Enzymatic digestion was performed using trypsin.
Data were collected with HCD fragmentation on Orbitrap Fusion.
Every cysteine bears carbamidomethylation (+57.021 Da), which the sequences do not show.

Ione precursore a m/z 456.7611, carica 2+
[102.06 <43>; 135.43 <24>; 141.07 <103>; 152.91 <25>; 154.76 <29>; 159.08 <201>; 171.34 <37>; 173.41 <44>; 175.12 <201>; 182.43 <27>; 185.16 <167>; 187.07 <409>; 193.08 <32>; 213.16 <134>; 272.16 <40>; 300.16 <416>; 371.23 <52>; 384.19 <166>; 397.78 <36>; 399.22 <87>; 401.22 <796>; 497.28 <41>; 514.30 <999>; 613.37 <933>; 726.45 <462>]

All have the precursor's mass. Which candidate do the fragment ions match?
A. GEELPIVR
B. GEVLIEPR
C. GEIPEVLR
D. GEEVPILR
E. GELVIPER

Option E: GELVIPER. How many b and y ions does each candidate match? 3 for A, 6 for B, 5 for C, 3 for D and 8 for E.

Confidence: 99%
Interpreted peaks:
immonium E: 102.06
a2: 159.08
y1: 175.12
int. LV-CO: 185.16
b2: 187.07
int. LV: 213.16
a3: 272.16
b3: 300.16
a4: 371.23
y3-NH3: 384.19
b4: 399.22
y3: 401.22
y4-NH3: 497.28
y4: 514.30
y5: 613.37
y6: 726.45